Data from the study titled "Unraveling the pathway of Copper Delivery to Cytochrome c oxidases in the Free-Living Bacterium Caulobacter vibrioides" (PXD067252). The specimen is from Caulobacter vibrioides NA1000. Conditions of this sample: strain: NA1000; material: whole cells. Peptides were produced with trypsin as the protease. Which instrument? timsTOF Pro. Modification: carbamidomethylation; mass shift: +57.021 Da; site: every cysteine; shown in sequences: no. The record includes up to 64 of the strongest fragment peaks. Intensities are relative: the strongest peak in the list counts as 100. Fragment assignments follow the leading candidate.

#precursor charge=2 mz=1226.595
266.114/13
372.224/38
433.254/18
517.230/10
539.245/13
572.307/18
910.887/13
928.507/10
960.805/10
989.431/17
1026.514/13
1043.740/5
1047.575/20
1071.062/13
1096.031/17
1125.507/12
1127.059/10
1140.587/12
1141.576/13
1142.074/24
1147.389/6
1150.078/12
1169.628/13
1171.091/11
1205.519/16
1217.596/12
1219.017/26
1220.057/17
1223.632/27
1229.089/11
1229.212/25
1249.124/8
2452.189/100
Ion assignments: {"372.224": "y4", "572.307": "y6", "1125.507": "b10", "1169.628": "y11", "1217.596": "precursor-H2O(2+)", "1223.632": "y12-NH3", "2452.189": "precursor"}
ID: SLFDSDLM(ox)LSSAQIDQLEAAPGK, probability 60% / another sequence or form, probability 40%
Observed mass: 2451.175 Da